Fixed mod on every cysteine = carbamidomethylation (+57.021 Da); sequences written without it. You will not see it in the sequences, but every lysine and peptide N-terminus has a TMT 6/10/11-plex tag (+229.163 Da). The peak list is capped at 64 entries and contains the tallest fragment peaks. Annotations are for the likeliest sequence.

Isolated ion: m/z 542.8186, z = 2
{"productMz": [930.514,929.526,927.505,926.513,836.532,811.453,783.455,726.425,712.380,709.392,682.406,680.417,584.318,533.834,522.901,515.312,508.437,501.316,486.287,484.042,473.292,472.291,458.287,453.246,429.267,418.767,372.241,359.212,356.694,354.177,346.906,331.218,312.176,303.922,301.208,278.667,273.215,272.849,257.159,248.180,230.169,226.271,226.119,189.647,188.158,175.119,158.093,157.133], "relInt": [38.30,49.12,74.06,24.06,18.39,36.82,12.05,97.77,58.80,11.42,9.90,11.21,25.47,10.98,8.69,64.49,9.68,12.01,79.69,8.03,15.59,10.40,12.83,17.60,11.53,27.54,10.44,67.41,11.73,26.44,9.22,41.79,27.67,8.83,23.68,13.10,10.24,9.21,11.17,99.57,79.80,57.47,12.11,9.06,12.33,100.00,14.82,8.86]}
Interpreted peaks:
175.119 → y1 +R
501.316 → y4 +QVV
726.425 → y6 +PQ
359.212 → b1 +E
584.318 → b3 +PQ
712.380 → b4 +Q
811.453 → b5 +V
158.093 → y1-17
257.159 → y2-17
709.392 → y6-17
331.218 → a1
783.455 → a5
354.177 → int(PQQ)
453.246 → int(PQQV)
230.169 → whole tag
Call: EPQQVVR, probability 0.90
Molecular formula: C44[13C]4H82N13[15N]O14 | Monoisotopic mass: 1083.6239 Da | Explained intensity: 43% | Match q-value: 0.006 | From protein: Alpha-ketoglutarate-dependent dioxygenase alkB homolog 3 (ALKBH3, Q96Q83) | Observed mass: 1083.623 Da

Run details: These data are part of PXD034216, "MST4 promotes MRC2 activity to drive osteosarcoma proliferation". The sample is from Homo sapiens. Experimental condition: strain: SaOS-2; material: osteosarcoma cells; tmt mix: MST4 overexpression and empty vector control, three replicates each. Proteolysis was carried out with trypsin. The peptide ions were fragmented by HCD; the mass spectrometer was Orbitrap Fusion.